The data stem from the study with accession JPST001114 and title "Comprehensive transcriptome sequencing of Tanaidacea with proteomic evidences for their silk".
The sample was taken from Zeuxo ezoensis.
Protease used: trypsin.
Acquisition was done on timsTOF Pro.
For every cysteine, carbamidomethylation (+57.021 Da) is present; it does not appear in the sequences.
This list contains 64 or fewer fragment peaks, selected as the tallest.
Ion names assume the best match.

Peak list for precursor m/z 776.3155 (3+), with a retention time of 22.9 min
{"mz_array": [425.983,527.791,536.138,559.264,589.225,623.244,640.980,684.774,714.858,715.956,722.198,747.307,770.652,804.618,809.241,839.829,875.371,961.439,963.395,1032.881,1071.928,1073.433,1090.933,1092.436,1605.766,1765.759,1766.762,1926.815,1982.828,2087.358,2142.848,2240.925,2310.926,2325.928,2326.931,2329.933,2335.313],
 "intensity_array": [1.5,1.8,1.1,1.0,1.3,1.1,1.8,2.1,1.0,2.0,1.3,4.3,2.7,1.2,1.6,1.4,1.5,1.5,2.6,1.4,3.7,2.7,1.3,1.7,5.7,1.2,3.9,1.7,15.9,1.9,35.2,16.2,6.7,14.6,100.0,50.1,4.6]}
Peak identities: y9 = 961.439, y10++ +R = 559.264, y14 = 1605.766, y15 +C = 1765.759, y16++ +C = 963.395, y17 +G = 1982.828, y18 +C = 2142.848, y18++ = 1071.928, y19+++ +P = 747.307, b6 = 722.198, b7 +S = 809.241, b19++ = 1090.933, b18-NH3++ = 1032.881, parent-NH3+++ = 770.652, parent = 2326.931
Sequences that fit:
1. SPCGCCSQCLRGPNETCGVK (90%)
Modifications: only the fixed ones; Molecular formula: C88H147N31O33S5; Calculated mass: 2325.9381 Da; Error: -5.8 ppm; Matched intensity: 60%; From protein: Putative keratin-associated protein (A0A8K1W198); Location: 371-390; Measured neutral mass: 2325.925 Da; Order taken from the database: Q8-L10, G12-V19